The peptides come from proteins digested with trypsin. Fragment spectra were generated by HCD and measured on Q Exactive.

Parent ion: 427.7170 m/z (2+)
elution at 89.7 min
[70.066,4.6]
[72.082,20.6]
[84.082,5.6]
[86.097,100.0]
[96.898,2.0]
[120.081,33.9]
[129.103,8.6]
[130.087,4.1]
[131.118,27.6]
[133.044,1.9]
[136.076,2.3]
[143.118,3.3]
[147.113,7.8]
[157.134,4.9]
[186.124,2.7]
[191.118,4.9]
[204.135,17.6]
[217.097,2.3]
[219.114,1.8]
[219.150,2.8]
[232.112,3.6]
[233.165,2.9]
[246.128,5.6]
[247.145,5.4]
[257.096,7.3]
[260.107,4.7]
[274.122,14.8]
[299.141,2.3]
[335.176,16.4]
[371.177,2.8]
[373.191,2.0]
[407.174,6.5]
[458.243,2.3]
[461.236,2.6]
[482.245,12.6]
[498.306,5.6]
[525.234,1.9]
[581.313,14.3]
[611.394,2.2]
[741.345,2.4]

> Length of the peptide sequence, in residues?
Residues: 7.

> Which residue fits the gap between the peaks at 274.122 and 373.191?
The gap equals 99.069 and corresponds to valine (V), which has a residue mass of 99.068.

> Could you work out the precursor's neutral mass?
It is 853.419 Da, since (m/z − 1.00728) × 2 gives that value.

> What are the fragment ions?
mz,ion
147.11,y1
204.14,y2
335.18,y3
482.25,y4
581.31,y5
741.35,y6
371.18,y6²⁺
274.12,b2
373.19,b3
129.10,y1-H2O
130.09,y1-NH3
186.12,y2-H2O
246.13,a2
219.15,internal VF-CO
232.11,internal C[+57.0215]V-CO
247.15,internal VF
260.11,internal C[+57.0215]V
407.17,internal C[+57.0215]VF
72.08,Imm-V
84.08,Imm-K-NH3
86.10,Imm-L/I
120.08,Imm-F
133.04,Imm-C(cam)

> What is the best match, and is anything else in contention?
LC[+57.0215]VFMGK
Estimated confidence: 0.99